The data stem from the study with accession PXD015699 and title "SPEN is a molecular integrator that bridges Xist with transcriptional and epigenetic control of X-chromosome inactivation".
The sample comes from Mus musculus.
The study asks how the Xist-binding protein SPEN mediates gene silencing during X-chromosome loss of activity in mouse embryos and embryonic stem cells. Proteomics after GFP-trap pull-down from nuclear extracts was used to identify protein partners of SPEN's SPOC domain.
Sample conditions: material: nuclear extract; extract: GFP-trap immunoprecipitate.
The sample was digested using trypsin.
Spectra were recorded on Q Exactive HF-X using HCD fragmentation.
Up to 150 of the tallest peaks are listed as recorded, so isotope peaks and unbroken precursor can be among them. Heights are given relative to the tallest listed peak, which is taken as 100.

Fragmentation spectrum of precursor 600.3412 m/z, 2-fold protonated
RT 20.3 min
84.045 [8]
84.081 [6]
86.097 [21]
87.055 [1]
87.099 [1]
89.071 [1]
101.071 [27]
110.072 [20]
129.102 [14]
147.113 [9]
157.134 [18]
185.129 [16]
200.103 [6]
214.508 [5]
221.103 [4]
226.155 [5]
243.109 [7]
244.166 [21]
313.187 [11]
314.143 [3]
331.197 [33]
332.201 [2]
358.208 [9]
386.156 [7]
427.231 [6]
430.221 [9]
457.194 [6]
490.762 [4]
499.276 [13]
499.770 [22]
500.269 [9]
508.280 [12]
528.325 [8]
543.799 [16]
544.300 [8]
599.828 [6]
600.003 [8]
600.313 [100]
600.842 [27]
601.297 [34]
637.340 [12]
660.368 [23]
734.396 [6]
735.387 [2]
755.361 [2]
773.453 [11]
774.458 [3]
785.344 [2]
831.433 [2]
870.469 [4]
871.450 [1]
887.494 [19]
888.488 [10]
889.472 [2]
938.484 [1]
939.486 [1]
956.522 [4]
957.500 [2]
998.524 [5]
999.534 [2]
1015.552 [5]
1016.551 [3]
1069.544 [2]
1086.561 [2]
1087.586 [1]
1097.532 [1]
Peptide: LAQNLSSKNPK, very strong
Mods: none; Molecular formula: C51H90N16O17; Theoretical neutral mass: 1198.6670 Da; Error: +0.7 ppm; Share of listed intensity explained: 51%; Bonds covered: 8 of 10; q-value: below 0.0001; Source protein: RecQ-like DNA helicase BLM (Blm, O88700); Position in protein: 638-648; Species: Mus musculus; Observed mass: 1198.668 Da
Annotated peaks:
y1 +K 147.113
y2 +P 244.166
y3 +N 358.208
y6 +SSK 660.368
y7 +L 773.453
y8 +N 887.494
y9 +Q 1015.552
y9(2+) 508.280
y10(2+) +A 543.799
b2 +LA 185.129
b3 +Q 313.187
b4 +N 427.231
b9 956.522
y1-18 129.102
y2-18 226.155
y8-17 870.469
y9-17 998.524
y9-18(2+) 499.276
y9-17(2+) 499.770
a2 157.134
AQ internal 200.103
QN internal 243.109
imm. Q-17 84.045
imm. K-17 84.081
imm. L/I 86.097
imm. N 87.055
imm. Q 101.071
imm. L/I 13C 87.099
y9-17(2+) 13C 500.269
y10(2+) 13C 544.300
y7 13C 774.458
y9-17 13C 999.534
y9 13C 1016.551